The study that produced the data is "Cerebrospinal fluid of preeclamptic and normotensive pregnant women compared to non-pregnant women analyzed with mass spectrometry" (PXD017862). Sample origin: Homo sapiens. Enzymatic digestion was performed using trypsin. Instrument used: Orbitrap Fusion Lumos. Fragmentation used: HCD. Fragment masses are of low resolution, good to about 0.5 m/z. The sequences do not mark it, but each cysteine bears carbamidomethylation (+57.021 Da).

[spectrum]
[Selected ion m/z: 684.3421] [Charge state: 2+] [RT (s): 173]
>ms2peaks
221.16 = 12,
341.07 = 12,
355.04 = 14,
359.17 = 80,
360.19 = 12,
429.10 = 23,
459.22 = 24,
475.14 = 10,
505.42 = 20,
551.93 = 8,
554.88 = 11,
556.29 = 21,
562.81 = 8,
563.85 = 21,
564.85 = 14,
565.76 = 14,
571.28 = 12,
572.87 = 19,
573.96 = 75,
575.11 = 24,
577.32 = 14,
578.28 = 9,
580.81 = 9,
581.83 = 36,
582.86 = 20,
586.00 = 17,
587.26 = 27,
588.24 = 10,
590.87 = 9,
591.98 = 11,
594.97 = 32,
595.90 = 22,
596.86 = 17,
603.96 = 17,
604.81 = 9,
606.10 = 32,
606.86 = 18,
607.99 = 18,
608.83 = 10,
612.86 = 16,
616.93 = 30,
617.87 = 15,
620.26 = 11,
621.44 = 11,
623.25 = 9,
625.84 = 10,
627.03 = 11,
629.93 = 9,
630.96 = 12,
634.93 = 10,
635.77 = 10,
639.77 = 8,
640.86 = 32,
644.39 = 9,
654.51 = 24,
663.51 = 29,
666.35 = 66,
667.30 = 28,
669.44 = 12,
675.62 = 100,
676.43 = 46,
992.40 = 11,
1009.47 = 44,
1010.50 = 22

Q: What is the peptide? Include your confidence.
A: SRDPQGRPDSPR
Estimated probability: 99%

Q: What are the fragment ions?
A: {"571.28": "y5", "1009.47": "y9", "562.81": "y10^2+ +D", "640.86": "y11^2+ +R", "623.25": "b6-18", "992.40": "b9-17", "556.29": "a5", "341.07": "b3-18 or y3-18", "359.17": "y3 or b3", "505.42": "y9^2+ or b9^2+", "675.62": "parent-18^2+", "1010.50": "y9 isotope"}

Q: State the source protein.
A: Metabotropic glycine receptor (GPR158, Q5T848), residues 25 to 36.